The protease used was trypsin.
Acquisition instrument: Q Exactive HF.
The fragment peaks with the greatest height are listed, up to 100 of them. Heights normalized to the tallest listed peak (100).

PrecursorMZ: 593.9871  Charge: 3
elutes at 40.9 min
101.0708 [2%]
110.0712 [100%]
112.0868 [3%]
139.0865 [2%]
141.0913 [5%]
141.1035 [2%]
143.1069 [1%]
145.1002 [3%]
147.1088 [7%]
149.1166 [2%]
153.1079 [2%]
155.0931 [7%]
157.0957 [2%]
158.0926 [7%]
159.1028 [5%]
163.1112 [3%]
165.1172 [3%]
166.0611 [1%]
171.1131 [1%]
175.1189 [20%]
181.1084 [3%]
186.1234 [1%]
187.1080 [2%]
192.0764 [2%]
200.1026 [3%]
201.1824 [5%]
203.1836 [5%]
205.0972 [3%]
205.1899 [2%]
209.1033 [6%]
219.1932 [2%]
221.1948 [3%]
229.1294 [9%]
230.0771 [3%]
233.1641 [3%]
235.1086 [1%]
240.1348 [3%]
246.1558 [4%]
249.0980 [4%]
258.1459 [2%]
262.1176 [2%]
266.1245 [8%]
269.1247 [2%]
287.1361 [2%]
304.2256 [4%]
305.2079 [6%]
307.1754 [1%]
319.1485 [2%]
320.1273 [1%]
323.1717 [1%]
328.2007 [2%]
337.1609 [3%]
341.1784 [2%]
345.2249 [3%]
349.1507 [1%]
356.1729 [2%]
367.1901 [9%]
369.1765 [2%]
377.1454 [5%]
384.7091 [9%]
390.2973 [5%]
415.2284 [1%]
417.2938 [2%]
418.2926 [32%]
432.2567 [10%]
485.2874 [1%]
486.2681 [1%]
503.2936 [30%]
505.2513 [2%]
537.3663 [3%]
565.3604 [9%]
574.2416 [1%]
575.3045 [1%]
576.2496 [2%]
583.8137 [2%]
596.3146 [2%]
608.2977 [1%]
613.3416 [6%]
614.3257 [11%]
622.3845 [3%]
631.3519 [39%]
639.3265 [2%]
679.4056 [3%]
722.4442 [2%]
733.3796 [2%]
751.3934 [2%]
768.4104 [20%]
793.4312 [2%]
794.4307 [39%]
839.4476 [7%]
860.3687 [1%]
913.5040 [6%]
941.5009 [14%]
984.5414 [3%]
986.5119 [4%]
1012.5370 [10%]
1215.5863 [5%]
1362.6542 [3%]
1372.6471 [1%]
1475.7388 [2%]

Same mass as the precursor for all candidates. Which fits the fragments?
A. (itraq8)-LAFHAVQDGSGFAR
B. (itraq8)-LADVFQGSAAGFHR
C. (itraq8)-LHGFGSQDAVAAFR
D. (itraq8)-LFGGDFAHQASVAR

Answer: D
Count of matched b and y ions: 4 for A, 3 for B, 3 for C and 22 for D.

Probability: 99%
Peaks accounted for: immonium Q at 101.0708; immonium H at 110.0712; immonium R-NH3 at 112.0868; y1-NH3 at 158.0926; internal-VA at 171.1131; y1 at 175.1189; internal-AH-CO at 181.1084; internal-SV at 187.1080; internal-QA at 200.1026; internal-FG at 205.0972; internal-AH at 209.1033; y2-NH3 at 229.1294; internal-GGD at 230.0771; internal-ASV-H2O at 240.1348; y2 at 246.1558; internal-ASV at 258.1459; internal-FGG at 262.1176; internal-HQ at 266.1245; internal-QAS-H2O at 269.1247; internal-QAS at 287.1361; y6-H2O++ at 307.1754; y3-NH3 at 328.2007; internal-AHQ at 337.1609; y3 at 345.2249; internal-FAH at 356.1729; internal-FGGD at 377.1454; y7++ at 384.7091; a1 at 390.2973; y4-NH3 at 415.2284; b1 at 418.2926; y4 at 432.2567; y5-H2O at 485.2874; y5-NH3 at 486.2681; y5 at 503.2936; a2 at 537.3663; b2 at 565.3604; b8++ at 575.3045; y12++ at 608.2977; y6-H2O at 613.3416; y6-NH3 at 614.3257; b3 at 622.3845; y6 at 631.3519; b9++ at 639.3265; b4 at 679.4056; y7-NH3 at 751.3934; y7 at 768.4104; b5 at 794.4307; y8 at 839.4476; a6 at 913.5040; b6 at 941.5009; a7 at 984.5414; y9 at 986.5119; b7 at 1012.5370; y12 at 1215.5863; y13 at 1362.6542